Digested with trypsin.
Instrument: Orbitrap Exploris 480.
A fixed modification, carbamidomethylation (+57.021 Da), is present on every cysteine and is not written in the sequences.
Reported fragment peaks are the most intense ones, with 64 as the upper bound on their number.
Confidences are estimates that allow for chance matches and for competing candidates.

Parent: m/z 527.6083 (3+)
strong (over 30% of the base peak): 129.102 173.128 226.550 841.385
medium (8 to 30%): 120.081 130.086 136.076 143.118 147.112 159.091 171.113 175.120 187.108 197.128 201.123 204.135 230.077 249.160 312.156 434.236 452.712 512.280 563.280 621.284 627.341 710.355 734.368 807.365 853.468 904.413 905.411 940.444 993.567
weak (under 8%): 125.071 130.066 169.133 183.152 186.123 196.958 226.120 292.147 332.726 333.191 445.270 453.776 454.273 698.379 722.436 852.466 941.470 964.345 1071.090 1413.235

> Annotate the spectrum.
175.120 → y1 +R
333.191 → y3 +TG
434.236 → y4 +T
563.280 → y5 +E
710.355 → y6 +F
841.385 → y7 +M
734.368 → y13²⁺
171.113 → b2 +LG
853.468 → b8-H2O
143.118 → a2
120.081 → imm. F

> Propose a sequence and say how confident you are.
LGLNDKVMFETTGR
Conf.: 0.99

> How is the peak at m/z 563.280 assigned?
The ion y5 accounts for m/z 563.280: the last 5 residues (ETTGR), charge 1+.